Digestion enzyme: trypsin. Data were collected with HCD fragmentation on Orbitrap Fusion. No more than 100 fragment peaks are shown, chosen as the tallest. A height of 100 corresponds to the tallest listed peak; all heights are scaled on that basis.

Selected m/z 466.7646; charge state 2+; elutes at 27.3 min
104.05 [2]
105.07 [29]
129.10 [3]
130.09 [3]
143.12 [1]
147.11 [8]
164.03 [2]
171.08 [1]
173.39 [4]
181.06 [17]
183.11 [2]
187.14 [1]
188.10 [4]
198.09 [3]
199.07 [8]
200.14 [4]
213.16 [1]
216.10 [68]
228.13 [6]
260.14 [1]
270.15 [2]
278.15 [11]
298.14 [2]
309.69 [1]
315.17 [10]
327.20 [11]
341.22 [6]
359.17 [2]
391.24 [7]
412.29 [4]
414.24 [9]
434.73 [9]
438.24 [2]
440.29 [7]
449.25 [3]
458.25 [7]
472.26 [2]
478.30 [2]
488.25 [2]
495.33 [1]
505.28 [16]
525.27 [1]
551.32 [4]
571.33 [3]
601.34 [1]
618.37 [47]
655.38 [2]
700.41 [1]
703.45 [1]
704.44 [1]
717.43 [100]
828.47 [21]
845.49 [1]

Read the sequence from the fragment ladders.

The precursor appears at m/z 466.7646 with charge 2+; its neutral mass is 931.515 Da.

y ladder, starting at 19.018 for water plus a proton, read from the C-terminus:
y1 147.11: +128.09 = K
y2 278.15: +131.04 = M
y3 391.24: +113.09 = L/I
y4 505.28: +114.04 = N
y5 618.37: +113.09 = L/I
y6 717.43: +99.06 = V
y7 845.49: +128.06 = Q
End of the y ladder to MH+: 87.03 = S

The b ions, taken from the N-terminus, build up from a proton (1.007):
b2 216.10: +215.09 = perhaps N + T, or Q + S (order unknown)
b3 315.17: +99.07 = V
b 655.38: +340.21 = a gap, not read here
Going from the last b ion to the whole peptide (MH+ minus water): 259.13 = perhaps K + M (order unknown)

The peptide assignment is SQVLNLMK, for which the calculated mass is 931.516 Da. The masses do not tell L from I, so that choice is not read from the ladders.

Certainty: 0.99
Peak identities:
104.05  M immonium
129.10  y1-H2O
130.09  y1-NH3
147.11  y1
188.10  a2
198.09  b2-H2O
199.07  b2-NH3
200.14  QV-CO internal
213.16  VL internal
216.10  b2
228.13  QV internal
260.14  y2-H2O
278.15  y2
298.14  b3-NH3
309.69  y5 2+
315.17  b3
327.20  VLN internal
341.22  QVL internal
359.17  NLM internal
391.24  y3
440.29  VLNL internal
458.25  precursor-NH3 2+
472.26  LNLM internal
488.25  y4-NH3
505.28  y4
525.27  b5-NH3
601.34  y5-NH3
618.37  y5
655.38  b6
700.41  y6-NH3
717.43  y6
828.47  y7-NH3
845.49  y7